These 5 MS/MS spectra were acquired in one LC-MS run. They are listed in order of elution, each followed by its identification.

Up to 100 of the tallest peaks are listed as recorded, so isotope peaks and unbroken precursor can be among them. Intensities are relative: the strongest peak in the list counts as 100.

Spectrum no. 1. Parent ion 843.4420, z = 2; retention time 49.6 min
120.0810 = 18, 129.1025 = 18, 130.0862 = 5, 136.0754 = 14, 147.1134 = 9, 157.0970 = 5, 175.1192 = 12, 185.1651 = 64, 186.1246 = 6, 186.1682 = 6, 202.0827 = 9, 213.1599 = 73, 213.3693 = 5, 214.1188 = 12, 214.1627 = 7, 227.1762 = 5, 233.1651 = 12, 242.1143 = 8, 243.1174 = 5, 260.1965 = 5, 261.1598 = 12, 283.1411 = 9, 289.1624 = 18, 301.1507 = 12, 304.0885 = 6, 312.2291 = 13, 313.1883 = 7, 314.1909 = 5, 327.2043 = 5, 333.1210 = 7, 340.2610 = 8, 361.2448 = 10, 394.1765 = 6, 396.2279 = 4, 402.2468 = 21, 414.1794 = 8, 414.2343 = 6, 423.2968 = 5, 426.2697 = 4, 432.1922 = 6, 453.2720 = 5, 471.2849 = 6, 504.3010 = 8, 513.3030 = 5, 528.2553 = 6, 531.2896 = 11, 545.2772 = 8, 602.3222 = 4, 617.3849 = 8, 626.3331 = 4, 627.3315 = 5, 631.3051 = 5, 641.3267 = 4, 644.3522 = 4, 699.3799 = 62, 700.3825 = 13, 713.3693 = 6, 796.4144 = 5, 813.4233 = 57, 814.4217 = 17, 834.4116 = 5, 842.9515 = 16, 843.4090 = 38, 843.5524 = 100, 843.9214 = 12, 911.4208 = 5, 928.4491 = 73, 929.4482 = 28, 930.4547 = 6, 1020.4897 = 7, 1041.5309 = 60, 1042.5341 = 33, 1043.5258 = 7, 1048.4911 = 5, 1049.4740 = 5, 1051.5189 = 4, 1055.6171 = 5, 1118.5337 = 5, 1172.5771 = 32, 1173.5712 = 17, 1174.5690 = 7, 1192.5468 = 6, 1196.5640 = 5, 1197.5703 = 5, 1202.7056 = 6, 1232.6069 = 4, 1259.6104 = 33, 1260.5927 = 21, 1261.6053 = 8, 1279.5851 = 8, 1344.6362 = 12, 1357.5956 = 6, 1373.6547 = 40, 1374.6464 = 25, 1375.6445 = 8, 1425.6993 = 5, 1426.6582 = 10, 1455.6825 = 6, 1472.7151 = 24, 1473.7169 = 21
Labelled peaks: 175.1192 y1 +R | 289.1624 y2 +N | 402.2468 y3 +I | 531.2896 y4 +E | 602.3222 y5 +A | 699.3799 y6 +P | 813.4233 y7 +N | 928.4491 y8 +D | 1041.5309 y9 +I | 1172.5771 y10 +M | 1259.6104 y11 +S | 1373.6547 y12 +N | 1472.7151 y13 +V | 213.1599 b2 +VI | 312.2291 b3 +V | 426.2697 b4 +N | 513.3030 b5 +S | 644.3522 b6 +M | 911.4208 y8-NH3 | 1455.6825 y13-NH3 | 626.3331 b6-H2O | 185.1651 a2 | 186.1246 internal VN-CO | 202.0827 internal NS | 214.1188 internal VN | 283.1411 internal NPA | 301.1507 internal VNS | 327.2043 internal IVN | 333.1210 internal NSM | 414.2343 internal IVNS | 432.1922 internal VNSM | 186.1682 a2 M+1 | 214.1627 b2 M+1 | 627.3315 b6-H2O M+1 | 700.3825 y6 M+1 | 814.4217 y7 M+1 | 929.4482 y8 M+1 | 930.4547 y8 M+2 | 1042.5341 y9 M+1 | 1173.5712 y10 M+1 | 1174.5690 y10 M+2 | 1374.6464 y12 M+1 | 1375.6445 y12 M+2 | 1473.7169 y13 M+1
Best candidate: VIVNSMIDNPAEINR at M+1
Posterior probability: 0.99

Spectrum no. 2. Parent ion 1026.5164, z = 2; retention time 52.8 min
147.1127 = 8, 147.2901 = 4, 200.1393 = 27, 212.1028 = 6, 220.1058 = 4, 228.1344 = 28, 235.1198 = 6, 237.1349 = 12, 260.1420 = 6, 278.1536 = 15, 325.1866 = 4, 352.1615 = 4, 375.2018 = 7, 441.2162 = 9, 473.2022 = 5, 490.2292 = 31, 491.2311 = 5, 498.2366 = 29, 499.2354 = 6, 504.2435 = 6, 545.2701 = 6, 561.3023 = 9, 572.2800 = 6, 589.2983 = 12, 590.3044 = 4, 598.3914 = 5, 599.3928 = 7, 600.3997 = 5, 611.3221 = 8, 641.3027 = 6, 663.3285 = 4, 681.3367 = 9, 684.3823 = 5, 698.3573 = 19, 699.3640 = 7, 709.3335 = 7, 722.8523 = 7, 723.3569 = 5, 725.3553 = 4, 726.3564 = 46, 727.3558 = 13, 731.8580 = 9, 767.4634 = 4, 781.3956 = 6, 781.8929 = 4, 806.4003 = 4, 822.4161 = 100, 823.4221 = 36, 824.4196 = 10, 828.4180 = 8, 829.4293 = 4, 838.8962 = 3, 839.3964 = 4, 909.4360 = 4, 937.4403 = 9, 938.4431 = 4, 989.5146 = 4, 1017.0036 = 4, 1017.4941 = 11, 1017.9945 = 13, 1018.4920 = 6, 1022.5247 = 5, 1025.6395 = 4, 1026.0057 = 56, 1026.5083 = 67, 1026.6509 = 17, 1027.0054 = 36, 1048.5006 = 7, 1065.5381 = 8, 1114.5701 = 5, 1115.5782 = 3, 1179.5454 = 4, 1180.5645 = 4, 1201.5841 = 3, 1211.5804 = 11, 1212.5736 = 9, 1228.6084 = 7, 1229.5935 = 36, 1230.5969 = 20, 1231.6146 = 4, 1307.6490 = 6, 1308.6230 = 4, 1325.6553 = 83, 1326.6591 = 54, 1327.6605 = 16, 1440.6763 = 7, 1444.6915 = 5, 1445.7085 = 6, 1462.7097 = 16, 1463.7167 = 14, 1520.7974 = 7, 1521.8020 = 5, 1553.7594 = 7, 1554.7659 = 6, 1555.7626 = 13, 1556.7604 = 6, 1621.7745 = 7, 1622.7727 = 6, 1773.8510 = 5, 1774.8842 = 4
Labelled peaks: 147.1127 y1 +K | 278.1536 y2 +M | 441.2162 y3 +Y | 498.2366 y4 +G | 611.3221 y5 +I | 725.3553 y6 +N | 822.4161 y7 +P | 937.4403 y8 +D | 1065.5381 y9 +K | 1228.6084 y10 +Y | 1325.6553 y11 +P | 663.3285 y11++ | 1462.7097 y12 +H | 731.8580 y12++ | 781.3956 y13++ +V | 838.8962 y14++ +D | 228.1344 b2 +NL | 375.2018 b3 +F | 490.2292 b4 +D | 589.2983 b5 +V | 726.3564 b6 +H | 1114.5701 b9 +PYK | 1229.5935 b10 +D | 1440.6763 b12 +PN | 1553.7594 b13 +I | 1773.8510 b15 +GY | 260.1420 y2-H2O | 1048.5006 y9-NH3 | 1307.6490 y11-H2O | 1444.6915 y12-H2O | 722.8523 y12-H2O++ | 473.2022 b4-NH3 | 572.2800 b5-NH3 | 709.3335 b6-NH3 | 1211.5804 b10-H2O | 1308.6230 b11-H2O | 200.1393 a2 | 561.3023 a5 | 698.3573 a6 | 1017.0036 precursor-H2O++ | 1017.4941 precursor-NH3++ | 1026.0057 precursor++ | 212.1028 internal PN | 235.1198 internal HP | 237.1349 internal VH | 325.1866 internal PNI | 352.1615 internal DVH | 504.2435 internal PYKD | 545.2701 internal PNIGY | 491.2311 b4 M+1 | 499.2354 y4 M+1 | 590.3044 b5 M+1 | 699.3640 a6 M+1 | 723.3569 y12-H2O++ M+1 | 727.3558 b6 M+1 | 781.8929 y13++ M+1 | 823.4221 y7 M+1 | 824.4196 y7 M+2 | 839.3964 y14++ M+1 | 938.4431 y8 M+1 | 1017.9945 precursor-NH3++ M+1 | 1018.4920 precursor-NH3++ M+2 | 1026.5083 precursor++ M+1 | 1027.0054 precursor++ M+2 | 1115.5782 b9 M+1 | 1212.5736 b10-H2O M+1 | 1230.5969 b10 M+1 | 1326.6591 y11 M+1 | 1327.6605 y11 M+2 | 1463.7167 y12 M+1 | 1554.7659 b13 M+1
Best candidate: NLFDVHPYKDPNIGYMK at M+1
Posterior probability: 0.90

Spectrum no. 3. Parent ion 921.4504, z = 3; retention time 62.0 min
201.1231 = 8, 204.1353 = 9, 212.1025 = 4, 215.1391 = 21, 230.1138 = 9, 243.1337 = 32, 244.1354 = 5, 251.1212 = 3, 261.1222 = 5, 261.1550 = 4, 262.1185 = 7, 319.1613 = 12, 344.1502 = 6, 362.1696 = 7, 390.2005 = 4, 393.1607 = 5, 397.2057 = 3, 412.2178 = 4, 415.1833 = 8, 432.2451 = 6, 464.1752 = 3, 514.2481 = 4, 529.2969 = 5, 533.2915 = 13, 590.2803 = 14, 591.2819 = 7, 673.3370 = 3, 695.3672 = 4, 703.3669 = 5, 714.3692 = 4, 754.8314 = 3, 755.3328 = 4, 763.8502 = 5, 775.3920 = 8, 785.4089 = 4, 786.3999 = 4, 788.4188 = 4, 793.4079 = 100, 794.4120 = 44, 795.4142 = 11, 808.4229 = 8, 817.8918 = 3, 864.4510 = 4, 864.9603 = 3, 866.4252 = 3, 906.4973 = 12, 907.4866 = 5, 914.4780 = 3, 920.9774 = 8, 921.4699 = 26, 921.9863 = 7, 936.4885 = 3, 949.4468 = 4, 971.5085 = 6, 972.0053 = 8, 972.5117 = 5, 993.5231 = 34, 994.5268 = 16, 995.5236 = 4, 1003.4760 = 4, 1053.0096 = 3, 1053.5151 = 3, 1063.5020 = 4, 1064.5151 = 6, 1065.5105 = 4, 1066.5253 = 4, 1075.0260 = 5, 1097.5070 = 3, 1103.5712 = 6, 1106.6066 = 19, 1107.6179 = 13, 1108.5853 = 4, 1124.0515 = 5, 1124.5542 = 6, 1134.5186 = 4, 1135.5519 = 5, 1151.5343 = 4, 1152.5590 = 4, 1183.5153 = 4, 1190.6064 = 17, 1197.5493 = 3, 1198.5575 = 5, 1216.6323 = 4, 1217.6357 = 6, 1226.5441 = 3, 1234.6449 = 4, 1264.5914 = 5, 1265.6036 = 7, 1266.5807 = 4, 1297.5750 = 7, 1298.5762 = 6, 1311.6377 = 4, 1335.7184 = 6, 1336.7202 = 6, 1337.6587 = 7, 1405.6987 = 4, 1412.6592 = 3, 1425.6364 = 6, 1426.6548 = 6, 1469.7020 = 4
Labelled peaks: 204.1353 y2 +GK | 319.1613 y3 +D | 432.2451 y4 +I | 533.2915 y5 +T | 793.4079 y7 +PY | 397.2057 y7++ | 906.4973 y8 +I | 993.5231 y9 +S | 1106.6066 y10 +L | 1234.6449 y11 +Q | 1335.7184 y12 +T | 243.1337 b2 +LE | 390.2005 b3 +F | 1226.5441 b10 | 1297.5750 b11 +A | 1425.6364 b12 +Q | 763.8502 b13++ +T | 775.3920 y7-H2O | 1217.6357 y11-NH3 | 754.8314 b13-H2O++ | 755.3328 b13-NH3++ | 215.1391 a2 | 201.1231 internal LS | 212.1025 internal QT-H2O | 230.1138 internal QT | 261.1222 internal PY | 262.1185 internal FN | 362.1696 internal PYT | 464.1752 internal FNSD | 590.2803 internal PYTID | 244.1354 b2 M+1 | 591.2819 internal PYTID M+1 | 794.4120 y7 M+1 | 795.4142 y7 M+2 | 994.5268 y9 M+1 | 995.5236 y9 M+2 | 1107.6179 y10 M+1 | 1298.5762 b11 M+1 | 1336.7202 y12 M+1
Best candidate: LEFNSDYNKDAQTQLSIPYTIDGK at M+2
Posterior probability: 0.98

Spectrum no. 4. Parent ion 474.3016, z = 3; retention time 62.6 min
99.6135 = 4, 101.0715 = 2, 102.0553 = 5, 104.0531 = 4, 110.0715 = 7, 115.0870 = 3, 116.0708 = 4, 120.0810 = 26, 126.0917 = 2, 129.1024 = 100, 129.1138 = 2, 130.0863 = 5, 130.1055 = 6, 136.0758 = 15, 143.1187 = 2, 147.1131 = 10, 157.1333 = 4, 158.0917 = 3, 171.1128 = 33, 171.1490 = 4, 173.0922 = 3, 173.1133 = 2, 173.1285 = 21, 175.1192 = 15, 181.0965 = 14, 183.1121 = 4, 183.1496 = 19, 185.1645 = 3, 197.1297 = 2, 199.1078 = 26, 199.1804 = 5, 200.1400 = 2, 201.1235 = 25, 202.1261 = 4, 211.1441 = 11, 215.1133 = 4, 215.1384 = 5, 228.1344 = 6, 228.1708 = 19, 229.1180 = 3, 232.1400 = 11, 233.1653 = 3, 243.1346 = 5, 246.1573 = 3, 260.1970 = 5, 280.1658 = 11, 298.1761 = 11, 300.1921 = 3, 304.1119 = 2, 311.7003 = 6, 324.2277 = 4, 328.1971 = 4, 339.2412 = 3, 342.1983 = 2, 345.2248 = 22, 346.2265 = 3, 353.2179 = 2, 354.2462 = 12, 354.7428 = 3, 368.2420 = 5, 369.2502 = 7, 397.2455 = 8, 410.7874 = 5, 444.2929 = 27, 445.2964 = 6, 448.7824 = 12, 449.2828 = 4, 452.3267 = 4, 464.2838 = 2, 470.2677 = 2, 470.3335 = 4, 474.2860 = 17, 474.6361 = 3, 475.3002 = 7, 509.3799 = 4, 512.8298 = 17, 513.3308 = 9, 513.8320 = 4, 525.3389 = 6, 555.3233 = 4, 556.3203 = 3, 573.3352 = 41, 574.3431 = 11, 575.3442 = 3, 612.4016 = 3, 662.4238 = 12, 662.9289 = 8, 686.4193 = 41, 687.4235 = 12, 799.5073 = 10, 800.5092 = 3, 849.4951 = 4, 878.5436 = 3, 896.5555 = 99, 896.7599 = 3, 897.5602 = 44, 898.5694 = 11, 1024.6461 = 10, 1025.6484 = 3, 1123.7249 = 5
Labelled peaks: 175.1192 y1 +R | 232.1400 y2 +G | 345.2248 y3 +I | 173.1133 y3++ | 444.2929 y4 +V | 573.3352 y5 +E | 686.4193 y6 +L | 799.5073 y7 +I | 896.5555 y8 +P | 448.7824 y8++ | 1024.6461 y9 +K | 512.8298 y9++ | 1123.7249 y10 +V | 662.4238 y12++ +TV | 199.1078 b2 +PT | 298.1761 b3 +V | 397.2455 b4 +V | 525.3389 b5 +K | 311.7003 b6++ +P | 368.2420 b7++ +I | 158.0917 y1-NH3 | 215.1133 y2-NH3 | 328.1971 y3-NH3 | 555.3233 y5-H2O | 878.5436 y8-H2O | 181.0965 b2-H2O | 280.1658 b3-H2O | 171.1128 a2 | 369.2502 a4 | 173.1285 internal TV-CO | 183.1121 internal TV-H2O | 183.1496 internal PI-CO | 201.1235 internal TV | 211.1441 internal PI | 215.1384 internal LE-CO | 228.1708 internal VK | 229.1180 internal EV | 243.1346 internal LE | 300.1921 internal TVV | 324.2277 internal PIL | 339.2412 internal KPI | 452.3267 internal KPIL | 102.0553 immonium E | 129.1138 immonium R | 202.1261 internal TV M+1 | 346.2265 y3 M+1 | 445.2964 y4 M+1 | 449.2828 y8++ M+1 | 513.3308 y9++ M+1 | 513.8320 y9++ M+2 | 574.3431 y5 M+1 | 575.3442 y5 M+2 | 662.9289 y12++ M+1 | 687.4235 y6 M+1 | 800.5092 y7 M+1 | 897.5602 y8 M+1 | 898.5694 y8 M+2 | 1025.6484 y9 M+1
Best candidate: PTVVKPILEVIGR
Posterior probability: 0.99
Termini: one end was not made by the enzyme

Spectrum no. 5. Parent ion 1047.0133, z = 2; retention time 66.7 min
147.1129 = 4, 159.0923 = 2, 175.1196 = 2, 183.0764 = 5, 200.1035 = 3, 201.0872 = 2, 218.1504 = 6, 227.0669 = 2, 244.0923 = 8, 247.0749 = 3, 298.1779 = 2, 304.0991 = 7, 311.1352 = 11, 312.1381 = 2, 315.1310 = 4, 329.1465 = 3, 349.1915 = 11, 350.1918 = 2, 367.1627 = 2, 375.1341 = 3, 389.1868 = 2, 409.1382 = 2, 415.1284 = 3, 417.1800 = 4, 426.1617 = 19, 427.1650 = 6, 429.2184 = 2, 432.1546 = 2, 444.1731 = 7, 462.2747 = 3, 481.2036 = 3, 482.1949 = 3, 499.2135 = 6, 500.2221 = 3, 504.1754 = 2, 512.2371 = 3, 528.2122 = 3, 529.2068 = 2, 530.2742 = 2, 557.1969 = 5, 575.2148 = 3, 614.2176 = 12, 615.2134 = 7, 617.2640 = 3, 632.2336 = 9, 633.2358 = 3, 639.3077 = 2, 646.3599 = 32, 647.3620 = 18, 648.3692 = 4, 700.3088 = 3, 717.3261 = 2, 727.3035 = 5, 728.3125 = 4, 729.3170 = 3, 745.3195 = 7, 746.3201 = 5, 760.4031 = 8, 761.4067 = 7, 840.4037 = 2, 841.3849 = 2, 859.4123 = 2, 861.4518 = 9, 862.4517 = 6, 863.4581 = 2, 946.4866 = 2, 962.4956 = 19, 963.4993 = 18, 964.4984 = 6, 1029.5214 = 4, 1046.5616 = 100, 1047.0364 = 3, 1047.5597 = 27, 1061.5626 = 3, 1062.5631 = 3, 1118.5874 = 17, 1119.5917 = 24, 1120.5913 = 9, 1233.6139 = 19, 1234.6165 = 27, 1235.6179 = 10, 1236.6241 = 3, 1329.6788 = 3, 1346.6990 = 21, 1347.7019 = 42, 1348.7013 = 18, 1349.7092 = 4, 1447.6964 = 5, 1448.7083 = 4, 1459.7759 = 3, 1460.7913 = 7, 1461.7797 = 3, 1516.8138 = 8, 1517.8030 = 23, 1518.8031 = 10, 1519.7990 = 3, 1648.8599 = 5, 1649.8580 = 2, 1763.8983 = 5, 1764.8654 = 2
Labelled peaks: 147.1129 y1 +K | 218.1504 y2 +A | 349.1915 y3 +M | 462.2747 y4 +L | 646.3599 y6 +PS | 760.4031 y7 +N | 861.4518 y8 +T | 962.4956 y9 +T | 1061.5626 y10 +V | 1118.5874 y11 +G | 1233.6139 y12 +D | 1346.6990 y13 +L | 1459.7759 y14 +I | 1516.8138 y15 +G | 201.0872 b2 +EA | 329.1465 b3 +Q | 444.1731 b4 +D | 575.2148 b5 +M | 632.2336 b6 +G | 745.3195 b7 +I | 1329.6788 y13-NH3 | 183.0764 b2-H2O | 311.1352 b3-H2O | 426.1617 b4-H2O | 615.2134 b6-NH3 | 727.3035 b7-H2O | 841.3849 b8-NH3 | 717.3261 a7 | 200.1035 internal AQ | 244.0923 internal QD | 247.0749 internal DM | 298.1779 internal PSL | 304.0991 internal DMG | 315.1310 internal AQD | 375.1341 internal QDM | 417.1800 internal DMGI | 429.2184 internal PSLM | 432.1546 internal QDMG | 312.1381 b3-H2O M+1 | 350.1918 y3 M+1 | 427.1650 b4-H2O M+1 | 633.2358 b6 M+1 | 647.3620 y6 M+1 | 648.3692 y6 M+2 | 728.3125 b7-H2O M+1 | 729.3170 b7-H2O M+2 | 746.3201 b7 M+1 | 761.4067 y7 M+1 | 862.4517 y8 M+1 | 863.4581 y8 M+2 | 963.4993 y9 M+1 | 964.4984 y9 M+2 | 1062.5631 y10 M+1 | 1119.5917 y11 M+1 | 1120.5913 y11 M+2 | 1234.6165 y12 M+1 | 1235.6179 y12 M+2 | 1236.6241 y12 M+3 | 1347.7019 y13 M+1 | 1348.7013 y13 M+2 | 1349.7092 y13 M+3 | 1460.7913 y14 M+1
Best candidate: EAQDMGILDGVTTNPSLMAK at M+2
Posterior probability: 0.99
Protein: Probable transaldolase (tal, A0A1H4TWE6)
Location: 15-34

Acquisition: The sample is from Maribacter sp. MAR_2009_72. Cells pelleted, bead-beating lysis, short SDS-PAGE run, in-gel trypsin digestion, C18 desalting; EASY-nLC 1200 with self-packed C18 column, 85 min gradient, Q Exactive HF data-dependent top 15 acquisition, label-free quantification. Conditions of this sample: strain: MAR_2009_72 (DSM 29384); material: cells; medium: HaHa_100V with 0.3 g/L casamino acids; treatment: galactose; dose: 2 g/L; time: harvest at OD600 0.25. Digest: trypsin. Fragmentation: HCD; instrument: Q Exactive HF.